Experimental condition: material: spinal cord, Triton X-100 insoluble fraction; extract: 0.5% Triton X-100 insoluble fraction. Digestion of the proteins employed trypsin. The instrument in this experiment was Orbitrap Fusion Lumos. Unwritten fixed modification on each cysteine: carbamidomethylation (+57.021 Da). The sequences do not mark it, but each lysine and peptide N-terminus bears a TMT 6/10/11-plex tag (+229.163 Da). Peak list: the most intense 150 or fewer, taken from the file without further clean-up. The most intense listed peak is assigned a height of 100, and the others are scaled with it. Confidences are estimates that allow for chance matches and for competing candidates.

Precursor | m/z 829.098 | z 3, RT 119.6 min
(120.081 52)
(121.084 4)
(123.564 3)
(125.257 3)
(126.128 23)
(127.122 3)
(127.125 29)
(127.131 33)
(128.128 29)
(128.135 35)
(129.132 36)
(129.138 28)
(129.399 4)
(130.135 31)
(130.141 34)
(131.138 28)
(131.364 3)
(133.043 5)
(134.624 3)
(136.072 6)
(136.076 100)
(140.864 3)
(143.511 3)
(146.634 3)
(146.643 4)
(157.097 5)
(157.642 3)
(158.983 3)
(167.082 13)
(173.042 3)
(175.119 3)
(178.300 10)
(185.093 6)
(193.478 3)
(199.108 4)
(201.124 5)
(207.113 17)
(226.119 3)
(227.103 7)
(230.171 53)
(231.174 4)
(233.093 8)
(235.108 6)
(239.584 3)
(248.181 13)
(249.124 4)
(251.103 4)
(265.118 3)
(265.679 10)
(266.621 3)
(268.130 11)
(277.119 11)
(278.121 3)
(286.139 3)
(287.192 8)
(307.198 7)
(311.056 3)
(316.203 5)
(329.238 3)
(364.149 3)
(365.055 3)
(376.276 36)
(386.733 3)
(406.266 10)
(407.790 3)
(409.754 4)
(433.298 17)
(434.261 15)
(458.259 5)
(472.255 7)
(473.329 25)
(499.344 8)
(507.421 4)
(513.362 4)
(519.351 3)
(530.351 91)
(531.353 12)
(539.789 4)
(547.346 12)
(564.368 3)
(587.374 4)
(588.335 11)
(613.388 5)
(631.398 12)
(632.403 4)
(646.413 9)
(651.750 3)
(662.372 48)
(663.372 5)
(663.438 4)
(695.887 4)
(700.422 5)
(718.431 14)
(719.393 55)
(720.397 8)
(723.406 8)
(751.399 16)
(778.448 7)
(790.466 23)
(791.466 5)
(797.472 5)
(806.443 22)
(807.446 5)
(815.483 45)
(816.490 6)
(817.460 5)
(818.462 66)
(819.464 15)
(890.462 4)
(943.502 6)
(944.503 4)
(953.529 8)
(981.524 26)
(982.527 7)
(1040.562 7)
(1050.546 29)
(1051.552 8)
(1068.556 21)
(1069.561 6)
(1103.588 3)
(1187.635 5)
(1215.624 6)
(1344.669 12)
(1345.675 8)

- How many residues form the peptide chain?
  Residues: 18.

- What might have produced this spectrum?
  1) GFLDGVYSFEYYPSTPGK [very strong]

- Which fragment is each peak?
  376.28 y1
433.30 y2
530.35 y3
265.68 y3²⁺
631.40 y4
316.20 y4²⁺
718.43 y5
815.48 y6
287.19 b1
434.26 b2
547.35 b3
662.37 b4
719.39 b5
818.46 b6
981.52 b7
1068.56 b8
1215.62 b9
1344.67 b10
613.39 y4-H2O
307.20 y4-H2O²⁺
700.42 y5-H2O
797.47 y6-H2O
1050.55 b8-H2O
406.27 a2
519.35 a3
790.47 a6
953.53 a7
1040.56 a8
1187.64 a9
157.10 internal-GV
167.08 internal-PS-H2O
185.09 internal-PS
199.11 internal-TP
207.11 internal-SF-CO
233.09 internal-YS-H2O
235.11 internal-SF
249.12 internal-FE-CO
251.10 internal-YS
277.12 internal-FE
286.14 internal-LDG
364.15 internal-SFE
120.08 imm. F
136.08 imm. Y
230.17 intact tag
126.13 reporter
127.12 reporter
127.13 reporter
127.13 reporter
128.13 reporter
128.14 reporter
129.13 reporter
129.14 reporter
130.14 reporter
130.14 reporter
131.14 reporter
121.08 imm. F iso1
231.17 intact tag iso1
278.12 internal-FE iso1
531.35 y3 iso1
632.40 y4 iso1
663.37 b4 iso1
720.40 b5 iso1
791.47 a6 iso1
816.49 y6 iso1
819.46 b6 iso1
982.53 b7 iso1
1051.55 b8-H2O iso1
1069.56 b8 iso1
1345.68 b10 iso1

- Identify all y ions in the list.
  y1, y2, y3, y4, y5 and y6.

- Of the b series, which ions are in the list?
  b1, b2, b3, b4, b5, b6, b7, b8, b9 and b10.

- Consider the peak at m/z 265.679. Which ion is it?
  You are looking at y3²⁺ at m/z 265.679, which corresponds to the last 3 residues (PGK), charge 2+.

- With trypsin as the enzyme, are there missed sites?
  No, none.